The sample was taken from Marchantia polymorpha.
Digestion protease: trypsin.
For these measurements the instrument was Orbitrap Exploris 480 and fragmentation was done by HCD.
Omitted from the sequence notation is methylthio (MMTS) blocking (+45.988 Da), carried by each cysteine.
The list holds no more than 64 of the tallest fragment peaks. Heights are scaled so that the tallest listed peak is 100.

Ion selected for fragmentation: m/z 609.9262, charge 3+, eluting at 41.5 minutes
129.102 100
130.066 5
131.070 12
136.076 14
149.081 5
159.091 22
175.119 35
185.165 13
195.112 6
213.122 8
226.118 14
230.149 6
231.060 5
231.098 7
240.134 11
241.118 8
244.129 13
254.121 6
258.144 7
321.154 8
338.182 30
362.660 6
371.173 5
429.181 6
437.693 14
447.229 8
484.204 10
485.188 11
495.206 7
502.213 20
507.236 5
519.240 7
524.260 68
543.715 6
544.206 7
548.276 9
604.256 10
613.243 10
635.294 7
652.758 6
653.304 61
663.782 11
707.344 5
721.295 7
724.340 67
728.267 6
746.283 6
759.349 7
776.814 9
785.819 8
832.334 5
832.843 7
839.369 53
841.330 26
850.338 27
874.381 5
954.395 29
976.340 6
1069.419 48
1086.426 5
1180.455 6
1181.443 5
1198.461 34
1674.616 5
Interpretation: KEEDKEDDDAEWYR (high, 99%)
Formula: C77H110N20O32
Calculated monoisotopic mass: 1826.7595 Da
Precursor mass error: -1.5 ppm
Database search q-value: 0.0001
Neutral mass: 1826.757 Da
Fragment ions: y1 (175.119); y2 (338.182); y3 (524.260); y4 (653.304); y5 (724.340); y6 (839.369); y7 (954.395); y8 (1069.419); y9 (1198.461); y10^2 (663.782); y11^2 (721.295); y12^2 (785.819); y13^2 (850.338); b2 (258.144); b4 (502.213); b6 (759.349); b7 (874.381); b7^2 (437.693); b8^2 (495.206); b11^2 (652.758); y2-17 (321.154); y3-17 (507.236); y3-17^2 (254.121); y4-18 (635.294); y9-18 (1180.455); y9-17 (1181.443); y12-18^2 (776.814); y13-18^2 (841.330); b2-18 (240.134); b2-17 (241.118); b4-18 (484.204); b4-17 (485.188); b6-18^2 (371.173); b7-17^2 (429.181); b9-18 (1086.426); b9-18^2 (543.715); b9-17^2 (544.206); a2 (230.149); precursor-17^3 (604.256); int(DD) (231.060); int(DK) (244.129); Y immonium (136.076); W immonium (159.091)